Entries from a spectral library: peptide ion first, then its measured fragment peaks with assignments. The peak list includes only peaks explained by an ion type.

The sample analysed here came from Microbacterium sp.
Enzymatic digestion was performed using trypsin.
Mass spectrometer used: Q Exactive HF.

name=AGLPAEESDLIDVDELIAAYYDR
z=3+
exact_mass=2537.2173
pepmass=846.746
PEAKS
m/z 175.119; height 54; label y1
m/z 185.129; height 6; label IA internal
m/z 187.108; height 19; label DV-CO internal
m/z 199.181; height 7; label LI-CO internal
m/z 215.103; height 21; label DV internal
m/z 227.176; height 6; label LI internal
m/z 229.118; height 8; label DL internal
m/z 242.150; height 9; label b3
m/z 245.077; height 36; label DE internal
m/z 290.146; height 9; label y2
m/z 298.140; height 10; label PAE internal
m/z 330.130; height 20; label AEE internal
m/z 344.147; height 6; label VDE internal
m/z 427.181; height 13; label PAEE internal
m/z 436.186; height 8; label y3-NH3
m/z 453.208; height 21; label y3
m/z 459.169; height 9; label DVDE internal
m/z 539.282; height 10; label b6
m/z 616.273; height 42; label y4
m/z 629.240; height 10; label PAEESD internal
m/z 668.326; height 7; label b7
m/z 687.310; height 62; label y5
m/z 758.347; height 100; label y6
m/z 870.392; height 10; label b9
m/z 871.431; height 54; label y7
m/z 983.469; height 20; label b10
m/z 1096.555; height 21; label b11
m/z 1113.558; height 8; label y9
m/z 1211.575; height 14; label b12
m/z 1228.587; height 11; label y10
m/z 1229.591; height 12; label y10 M+1
m/z 1442.672; height 7; label y12
m/z 1554.719; height 11; label b15
m/z 1555.726; height 13; label b15 M+1
Conf.: 0.90
Lower-ranked matches: AGLPAEDTDLIDVDELIAAYYDR (0.05)

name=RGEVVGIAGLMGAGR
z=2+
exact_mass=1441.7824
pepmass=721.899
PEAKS
m/z 112.087; height 17; label imm. R-NH3
m/z 157.108; height 17; label y1-H2O
m/z 158.093; height 16; label y1-NH3
m/z 175.119; height 100; label y1
m/z 186.088; height 10; label GAG internal
m/z 197.103; height 12; label b2-NH3
m/z 328.188; height 15; label EVV internal
m/z 343.170; height 43; label b3
m/z 713.383; height 11; label precursor-NH3^2
m/z 732.384; height 11; label y8
m/z 839.478; height 19; label b9
m/z 902.498; height 13; label y10
m/z 1083.589; height 16; label b11
m/z 1140.608; height 13; label b12
m/z 1286.696; height 40; label y14
Conf.: 0.99

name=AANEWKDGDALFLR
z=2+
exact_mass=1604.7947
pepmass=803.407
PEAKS
m/z 115.087; height 18; label a2
m/z 143.081; height 29; label b2
m/z 159.092; height 22; label imm. W
m/z 175.119; height 66; label y1
m/z 226.082; height 18; label NE-H2O internal
m/z 244.093; height 71; label NE internal
m/z 257.124; height 70; label b3
m/z 386.167; height 24; label b4
m/z 619.395; height 25; label y5
m/z 791.440; height 57; label y7
m/z 906.463; height 100; label y8
m/z 1034.561; height 70; label y9
Conf.: 0.99

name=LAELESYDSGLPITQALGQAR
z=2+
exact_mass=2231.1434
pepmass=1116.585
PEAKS
m/z 157.134; height 7; label a2
m/z 175.119; height 11; label y1
m/z 185.129; height 20; label b2
m/z 243.134; height 9; label EL internal
m/z 246.157; height 7; label y2
m/z 314.170; height 40; label b3
m/z 431.238; height 20; label y4
m/z 615.354; height 7; label y6
m/z 743.419; height 8; label y7
m/z 844.463; height 19; label y8
m/z 1054.599; height 82; label y10
m/z 1055.599; height 100; label y10 M+1
m/z 1426.773; height 20; label y14
m/z 1427.765; height 25; label y14 M+1
Conf.: 0.90